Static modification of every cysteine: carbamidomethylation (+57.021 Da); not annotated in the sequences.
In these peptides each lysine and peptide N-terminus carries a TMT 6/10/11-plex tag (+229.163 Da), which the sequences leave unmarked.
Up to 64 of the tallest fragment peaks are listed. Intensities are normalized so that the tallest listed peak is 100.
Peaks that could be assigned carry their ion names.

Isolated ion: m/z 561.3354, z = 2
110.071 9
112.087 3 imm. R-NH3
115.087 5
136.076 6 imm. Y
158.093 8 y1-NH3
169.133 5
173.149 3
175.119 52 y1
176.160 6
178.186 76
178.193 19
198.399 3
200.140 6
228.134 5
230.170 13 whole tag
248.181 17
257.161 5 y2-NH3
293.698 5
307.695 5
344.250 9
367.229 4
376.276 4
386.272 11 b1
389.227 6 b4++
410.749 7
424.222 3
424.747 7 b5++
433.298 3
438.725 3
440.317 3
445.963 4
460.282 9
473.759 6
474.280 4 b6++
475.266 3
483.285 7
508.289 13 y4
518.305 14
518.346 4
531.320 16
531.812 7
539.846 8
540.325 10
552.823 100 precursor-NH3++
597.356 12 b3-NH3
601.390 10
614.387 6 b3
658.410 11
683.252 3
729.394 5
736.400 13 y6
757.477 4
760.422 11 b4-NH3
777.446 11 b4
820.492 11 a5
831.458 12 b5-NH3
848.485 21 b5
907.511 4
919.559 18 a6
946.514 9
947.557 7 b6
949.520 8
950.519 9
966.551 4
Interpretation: RVEYAVR
Confidence: fairly high
Mods: only the fixed ones
Molecular formula: C47[13C]4H85N14[15N]O13
Calculated mass: 1120.6556 Da
Error: +0.6 ppm
Source protein: Alanine aminotransferase 1 (GPT, P24298)
Protein positions: 32-38
Protein's organism: Homo sapiens
Observed mass: 1120.656 Da

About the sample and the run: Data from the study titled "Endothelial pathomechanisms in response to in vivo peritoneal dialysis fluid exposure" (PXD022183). The sample was prepared from Homo sapiens. Digestion: trypsin. Mass spectrometer: Q Exactive. Fragmentation method: HCD.